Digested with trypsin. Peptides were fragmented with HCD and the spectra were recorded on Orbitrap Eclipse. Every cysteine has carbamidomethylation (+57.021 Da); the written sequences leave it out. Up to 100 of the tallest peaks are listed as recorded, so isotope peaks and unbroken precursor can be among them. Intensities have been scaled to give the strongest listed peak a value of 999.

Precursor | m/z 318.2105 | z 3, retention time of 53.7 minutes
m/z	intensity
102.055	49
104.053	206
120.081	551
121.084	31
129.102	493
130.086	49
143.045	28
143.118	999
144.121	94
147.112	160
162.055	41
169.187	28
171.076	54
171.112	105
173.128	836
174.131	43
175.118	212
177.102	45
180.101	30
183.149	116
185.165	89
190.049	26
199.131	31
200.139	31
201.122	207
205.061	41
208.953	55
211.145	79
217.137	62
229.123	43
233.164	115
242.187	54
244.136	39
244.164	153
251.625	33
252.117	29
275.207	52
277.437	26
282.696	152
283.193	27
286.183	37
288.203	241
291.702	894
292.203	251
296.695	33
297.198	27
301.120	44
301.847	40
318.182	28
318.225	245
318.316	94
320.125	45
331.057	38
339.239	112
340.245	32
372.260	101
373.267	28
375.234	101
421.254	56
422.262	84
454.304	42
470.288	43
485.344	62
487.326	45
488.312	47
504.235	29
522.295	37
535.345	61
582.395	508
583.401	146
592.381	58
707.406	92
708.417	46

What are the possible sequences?
GLSLPIKPK
Reliability: almost certain, 99%

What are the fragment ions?
129.10 y(1)-18, 130.09 y(1)-17, 143.12 a(2), 144.12 a(2) isotope, 147.11 y(1), 171.11 b(2), 244.16 y(2), 291.70 y(5)^2, 292.20 y(5)^2 isotope, 339.24 int PIK, 340.25 int PIK isotope, 372.26 y(3), 485.34 y(4), 582.40 y(5), 583.40 y(5) isotope